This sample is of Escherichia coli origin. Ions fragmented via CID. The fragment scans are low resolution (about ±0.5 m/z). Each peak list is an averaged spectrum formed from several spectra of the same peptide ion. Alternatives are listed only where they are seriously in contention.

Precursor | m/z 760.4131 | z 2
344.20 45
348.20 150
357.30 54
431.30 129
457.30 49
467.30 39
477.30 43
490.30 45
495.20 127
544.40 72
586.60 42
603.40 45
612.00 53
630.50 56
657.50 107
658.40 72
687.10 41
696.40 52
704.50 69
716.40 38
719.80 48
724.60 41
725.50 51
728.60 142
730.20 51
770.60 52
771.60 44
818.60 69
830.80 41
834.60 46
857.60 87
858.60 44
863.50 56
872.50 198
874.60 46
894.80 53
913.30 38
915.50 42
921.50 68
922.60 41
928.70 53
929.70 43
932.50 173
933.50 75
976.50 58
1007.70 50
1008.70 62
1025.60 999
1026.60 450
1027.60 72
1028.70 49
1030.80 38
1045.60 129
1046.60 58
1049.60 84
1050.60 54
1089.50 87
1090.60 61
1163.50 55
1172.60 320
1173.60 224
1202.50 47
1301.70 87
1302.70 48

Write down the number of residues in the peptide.
Peptide length = 14 residues.

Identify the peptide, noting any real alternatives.
M[Oxidation]AEFPASLLILNGK (almost certain, 99%)

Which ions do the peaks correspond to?
348.20 b3, 431.30 y4, 467.30 a4, 477.30 b4-H2O, 495.20 b4, 544.40 y5, 657.50 y6, 770.60 y7, 857.60 y8, 858.60 y8 M+1, 863.50 b8, 928.70 y9, 976.50 b9, 1007.70 y10-H2O, 1008.70 y10-NH3, 1025.60 y10, 1026.60 y10 M+1, 1089.50 b10, 1090.60 b10 M+1, 1172.60 y11, 1173.60 y11 M+1, 1301.70 y12, 1302.70 y12 M+1

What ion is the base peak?
m/z 1025.60 corresponds to y10, i.e. the last 10 residues (PASLLILNGK), charge 1+.